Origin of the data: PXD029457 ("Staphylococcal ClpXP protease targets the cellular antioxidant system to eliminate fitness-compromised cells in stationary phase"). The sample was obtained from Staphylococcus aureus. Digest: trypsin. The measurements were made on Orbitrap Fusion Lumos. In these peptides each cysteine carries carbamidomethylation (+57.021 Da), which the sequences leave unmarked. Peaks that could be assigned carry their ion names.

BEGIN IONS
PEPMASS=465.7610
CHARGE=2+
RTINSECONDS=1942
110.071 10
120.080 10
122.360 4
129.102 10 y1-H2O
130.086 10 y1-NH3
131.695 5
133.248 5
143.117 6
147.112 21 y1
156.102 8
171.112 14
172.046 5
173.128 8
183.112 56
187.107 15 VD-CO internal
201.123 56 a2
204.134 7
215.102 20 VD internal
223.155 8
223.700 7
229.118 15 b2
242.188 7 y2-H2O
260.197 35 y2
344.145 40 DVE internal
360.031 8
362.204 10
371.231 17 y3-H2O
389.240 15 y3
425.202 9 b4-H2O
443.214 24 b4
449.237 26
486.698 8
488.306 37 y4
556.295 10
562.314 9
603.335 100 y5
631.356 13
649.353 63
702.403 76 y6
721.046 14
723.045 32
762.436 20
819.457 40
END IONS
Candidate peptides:
1. EVVDVEIK - very strong
Molecular formula: C41H71N9O15; Monoisotopic mass: 929.5070 Da; Intensity explained: 55%; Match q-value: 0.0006; Source protein: Nucleoid-associated protein SAV0479 (SAV0479, P67262); Order not fixed by the main ion series: E1-V2